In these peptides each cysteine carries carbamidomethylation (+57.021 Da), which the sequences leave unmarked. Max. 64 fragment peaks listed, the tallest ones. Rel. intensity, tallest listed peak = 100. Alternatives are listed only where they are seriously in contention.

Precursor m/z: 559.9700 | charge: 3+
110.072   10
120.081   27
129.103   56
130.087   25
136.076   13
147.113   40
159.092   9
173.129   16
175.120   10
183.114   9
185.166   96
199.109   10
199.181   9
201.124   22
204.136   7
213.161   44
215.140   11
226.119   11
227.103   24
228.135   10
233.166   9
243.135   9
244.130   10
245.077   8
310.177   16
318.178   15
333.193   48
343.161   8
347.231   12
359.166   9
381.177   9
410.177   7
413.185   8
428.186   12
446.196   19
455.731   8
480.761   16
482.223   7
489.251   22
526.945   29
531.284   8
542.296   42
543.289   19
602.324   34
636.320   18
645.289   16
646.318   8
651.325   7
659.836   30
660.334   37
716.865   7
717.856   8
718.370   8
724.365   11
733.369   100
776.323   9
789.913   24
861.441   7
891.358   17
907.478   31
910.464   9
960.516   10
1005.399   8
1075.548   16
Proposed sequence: VLFDKDVNERN[Deamidated]TVK [very likely]; VLFDKDVN[Deamidated]ERNTVK [long shot]
PTMs: deamidation on N11
Molecular formula: C73H120N20O25
Calculated mass: 1676.8733 Da
Error: +8.8 ppm
Intensity explained: 58%
Taxon: Homo sapiens
Measured neutral mass: 1676.888 Da
Order not shown by the fragments: N8-N11
Explained peaks, taking the likeliest candidate: 733.369: y12^2 | 185.166: a2 | 129.103: y1-18 | 213.161: b2 | 147.113: y1 | 660.334: y11^2 M+1 | 602.324: y10^2 | 659.836: y11^2 | 526.945: y13^3 | 120.081: imm(F) | 130.087: y1-17 | 789.913: y13^2 | 201.124: internal-TV | 489.251: y12^3 | 1075.548: y9 | 173.129: internal-TV-28 | 480.761: y8^2 | 347.231: y3 | 724.365: y12-18^2 | 244.130: internal-DK | 960.516: y8 | 183.114: internal-TV-18 | 343.161: internal-VNE | 716.865: b12^2 | 861.441: y7 | 651.325: y11-17^2

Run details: The sample analysed here came from Homo sapiens. Protein digestion was performed with trypsin. Fragmentation was done with HCD.